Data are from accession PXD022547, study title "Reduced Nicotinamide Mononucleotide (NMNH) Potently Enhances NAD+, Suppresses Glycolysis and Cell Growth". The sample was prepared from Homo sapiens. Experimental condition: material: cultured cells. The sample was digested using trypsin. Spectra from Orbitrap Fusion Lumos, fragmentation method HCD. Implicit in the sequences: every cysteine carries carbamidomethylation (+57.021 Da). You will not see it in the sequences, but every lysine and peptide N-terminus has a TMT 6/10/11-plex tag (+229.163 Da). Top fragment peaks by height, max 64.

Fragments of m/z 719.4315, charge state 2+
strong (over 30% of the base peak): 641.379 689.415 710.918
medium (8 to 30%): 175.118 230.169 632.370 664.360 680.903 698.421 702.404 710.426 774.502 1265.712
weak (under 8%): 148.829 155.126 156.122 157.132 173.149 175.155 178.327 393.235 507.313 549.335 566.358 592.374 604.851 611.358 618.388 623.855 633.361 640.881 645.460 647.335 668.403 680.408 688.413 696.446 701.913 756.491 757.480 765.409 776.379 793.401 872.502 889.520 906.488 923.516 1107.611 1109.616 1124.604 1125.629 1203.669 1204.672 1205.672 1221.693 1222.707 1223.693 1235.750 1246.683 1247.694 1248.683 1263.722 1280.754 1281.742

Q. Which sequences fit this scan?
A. {"YRDELKR": 0.99}

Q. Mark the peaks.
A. y1 at 175.118, y3 at 645.460, y4 at 774.502, y5 at 889.520, b1 at 393.235, b2 at 549.335, b3 at 664.360, b4 at 793.401, b5 at 906.488, b6 at 1263.722, b6^2+ at 632.370, y4-H2O at 756.491, y4-NH3 at 757.480, y5-NH3 at 872.502, b3-NH3 at 647.335, b4-NH3 at 776.379, b6-NH3^2+ at 623.855, a4 at 765.409, a6 at 1235.750, precursor-H2O^2+ at 710.426, precursor-NH3^2+ at 710.918, tag ion at 230.169

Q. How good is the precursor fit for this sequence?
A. The theoretical value, m/z 719.4325, yields a relative error of -1.5 ppm.

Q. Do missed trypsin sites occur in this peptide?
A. The sequence shows 2: after R2 and K6.

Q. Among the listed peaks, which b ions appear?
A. b1, b2, b3, b4, b5 and b6.